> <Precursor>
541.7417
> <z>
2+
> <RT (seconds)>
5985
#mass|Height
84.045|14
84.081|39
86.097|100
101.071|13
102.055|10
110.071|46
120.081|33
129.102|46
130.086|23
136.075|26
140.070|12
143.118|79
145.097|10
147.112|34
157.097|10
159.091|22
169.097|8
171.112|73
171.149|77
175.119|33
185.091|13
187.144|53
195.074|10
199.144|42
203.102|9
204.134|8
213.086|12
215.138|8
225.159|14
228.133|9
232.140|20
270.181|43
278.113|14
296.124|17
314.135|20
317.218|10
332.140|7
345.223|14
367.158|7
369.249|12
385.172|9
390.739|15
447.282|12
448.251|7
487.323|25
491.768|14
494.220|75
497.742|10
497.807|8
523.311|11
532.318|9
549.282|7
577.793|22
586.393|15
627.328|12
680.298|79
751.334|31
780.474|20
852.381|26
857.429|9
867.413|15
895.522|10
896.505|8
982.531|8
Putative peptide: ETTAWC[+45.9877]IGR
Reliability: 99%
Theoretical neutral mass: 1081.4685 Da
Share of listed intensity explained: 32%
Bonds covered: 7 of 8
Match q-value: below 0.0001
Organism: Saccharomyces cerevisiae
Assignments:
- 84.045: E-H2O immonium
- 86.097: L/I immonium
- 102.055: a1
- 159.091: W immonium
- 175.119: y1
- 203.102: a2
- 213.086: b2-H2O
- 232.140: y2
- 314.135: b3-H2O
- 332.140: b3
- 345.223: y3
- 385.172: b4-H2O
- 494.220: y4
- 680.298: y5
- 751.334: y6
- 852.381: y7

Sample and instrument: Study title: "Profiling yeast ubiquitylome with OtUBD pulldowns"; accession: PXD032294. This one is from Saccharomyces cerevisiae. Sample conditions: material: whole cell lysate, affinity pulldown eluate; medium: YPD; time: mid-exponential phase. For digestion, trypsin was used. Instrument for these spectra: Q Exactive.